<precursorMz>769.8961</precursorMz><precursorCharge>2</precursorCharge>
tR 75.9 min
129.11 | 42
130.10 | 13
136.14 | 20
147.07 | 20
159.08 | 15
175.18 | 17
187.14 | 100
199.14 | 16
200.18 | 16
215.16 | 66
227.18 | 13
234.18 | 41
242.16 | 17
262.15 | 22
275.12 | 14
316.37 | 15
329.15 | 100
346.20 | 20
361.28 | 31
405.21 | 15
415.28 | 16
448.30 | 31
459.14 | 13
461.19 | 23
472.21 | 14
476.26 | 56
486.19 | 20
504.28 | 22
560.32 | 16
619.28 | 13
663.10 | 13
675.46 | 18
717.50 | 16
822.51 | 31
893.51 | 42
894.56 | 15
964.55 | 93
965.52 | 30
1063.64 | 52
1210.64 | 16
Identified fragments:
- 129.11: y1-H2O
- 147.07: y1
- 187.14: a2
- 215.16: b2
- 275.12: y2
- 329.15: b3
- 346.20: y3
- 448.30: a4
- 459.14: b4-NH3
- 461.19: y4
- 476.26: b4
- 560.32: y5
- 663.10: y12++
- 675.46: y6
- 717.50: b7
- 822.51: y7
- 893.51: y8
- 894.56: y8 M+1
- 964.55: y9
- 965.52: y9 M+1
- 1063.64: y10
- 1210.64: y11
First choice: DVNFVAAFDVDAKK, 0.99
Modified residues: none | Calculated monoisotopic mass: 1537.7777 Da | Cleavages seen: 12 of 13 | Protein: Inositol-3-phosphate synthase (ino1, A0R7G6) | Organism: Mycolicibacterium smegmatis

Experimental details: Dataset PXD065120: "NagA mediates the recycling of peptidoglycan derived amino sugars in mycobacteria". The material is from Mycolicibacterium smegmatis. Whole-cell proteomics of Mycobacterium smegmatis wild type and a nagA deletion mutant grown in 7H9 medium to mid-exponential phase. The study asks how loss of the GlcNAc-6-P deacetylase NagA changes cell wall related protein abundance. Experimental condition: material: whole cells; medium: Middlebrook 7H9; time: mid-exponential phase (OD600 0.8); genotype: wild type. Digestion of the proteins employed trypsin. The instrument used was Orbitrap Fusion. Low-resolution MS/MS; allow 0.5 m/z on fragment masses.